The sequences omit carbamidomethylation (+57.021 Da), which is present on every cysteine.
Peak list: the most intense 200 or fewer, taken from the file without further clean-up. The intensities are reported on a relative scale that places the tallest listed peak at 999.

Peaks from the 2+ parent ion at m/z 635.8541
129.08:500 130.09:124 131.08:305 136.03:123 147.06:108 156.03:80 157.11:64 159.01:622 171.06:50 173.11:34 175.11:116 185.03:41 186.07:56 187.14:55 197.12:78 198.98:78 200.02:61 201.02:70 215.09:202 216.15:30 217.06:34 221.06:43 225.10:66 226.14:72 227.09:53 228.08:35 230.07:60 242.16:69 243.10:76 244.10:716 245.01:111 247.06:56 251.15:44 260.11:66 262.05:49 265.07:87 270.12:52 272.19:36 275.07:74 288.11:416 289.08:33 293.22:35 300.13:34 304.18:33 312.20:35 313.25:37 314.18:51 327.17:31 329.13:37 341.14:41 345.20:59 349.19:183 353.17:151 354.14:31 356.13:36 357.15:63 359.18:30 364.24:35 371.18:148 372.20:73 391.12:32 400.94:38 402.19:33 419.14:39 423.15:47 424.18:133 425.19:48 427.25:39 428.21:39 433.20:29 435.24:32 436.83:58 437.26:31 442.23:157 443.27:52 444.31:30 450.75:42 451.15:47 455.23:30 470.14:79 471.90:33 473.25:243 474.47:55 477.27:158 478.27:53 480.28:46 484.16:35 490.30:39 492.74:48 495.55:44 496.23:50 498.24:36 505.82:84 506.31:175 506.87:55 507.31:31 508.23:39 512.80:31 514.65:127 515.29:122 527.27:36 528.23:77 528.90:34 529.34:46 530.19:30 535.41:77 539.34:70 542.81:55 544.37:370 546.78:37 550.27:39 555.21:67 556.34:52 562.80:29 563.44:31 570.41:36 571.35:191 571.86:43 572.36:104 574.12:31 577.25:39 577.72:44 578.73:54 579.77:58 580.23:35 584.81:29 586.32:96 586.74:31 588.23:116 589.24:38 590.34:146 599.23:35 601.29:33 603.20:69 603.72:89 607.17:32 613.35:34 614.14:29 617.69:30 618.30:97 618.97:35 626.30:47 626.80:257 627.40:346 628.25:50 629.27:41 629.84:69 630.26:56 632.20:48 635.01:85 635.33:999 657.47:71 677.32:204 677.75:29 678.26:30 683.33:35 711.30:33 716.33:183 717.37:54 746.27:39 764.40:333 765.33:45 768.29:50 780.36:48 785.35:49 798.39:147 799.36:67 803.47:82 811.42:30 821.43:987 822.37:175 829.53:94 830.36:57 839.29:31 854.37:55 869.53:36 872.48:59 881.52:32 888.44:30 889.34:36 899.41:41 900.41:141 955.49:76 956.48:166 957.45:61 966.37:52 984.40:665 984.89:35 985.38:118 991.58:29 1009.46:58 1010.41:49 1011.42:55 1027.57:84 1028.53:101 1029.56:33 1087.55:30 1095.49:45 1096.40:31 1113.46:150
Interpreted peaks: 147.06 -> y1 +Q | 244.10 -> y2 +P | 473.25 -> y4 +TK | 588.23 -> y5 +D | 716.33 -> y6 +K | 829.53 -> y7 +L | 900.41 -> y8 +A | 1028.53 -> y9 +Q | 243.10 -> b2 +EI | 371.18 -> b3 +Q | 442.23 -> b4 +A | 555.21 -> b5 +L | 683.33 -> b6 +K | 798.39 -> b7 +D | 899.41 -> b8 +T | 1027.57 -> b9 +K | 129.08 -> y1-H2O | 225.10 -> b2-H2O | 353.17 -> b3-H2O | 424.18 -> b4-H2O | 215.09 -> a2 | 571.35 -> y10++ or y5-NH3 | 626.80 -> parent-H2O++ | 443.27 -> b4 iso1 | 589.24 -> y5 iso1 | 717.37 -> y6 iso1 | 799.36 -> b7 iso1 | 830.36 -> y7 iso1 | 1029.56 -> y9 iso1
Proposed peptides:
- EIQALKDTKPQ | almost certain, 99%
Chemical formula: C55H95N15O19
Precursor error: +0.6 ppm
Explained intensity: 23%
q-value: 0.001
Protein match: Periplakin (PPL, O60437)
Taxon: Homo sapiens
Peptide ends: one end was not made by the enzyme
Stretches of unproven order: E1-I2

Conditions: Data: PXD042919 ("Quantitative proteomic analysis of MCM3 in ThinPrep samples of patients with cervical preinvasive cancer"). organism=Homo sapiens. Sample conditions: material: cervical cytology cells (ThinPrep liquid-based sample); method: Orbitrap Fusion, DDA. Protease: trypsin. Fragment masses are of low resolution, good to about 0.5 m/z.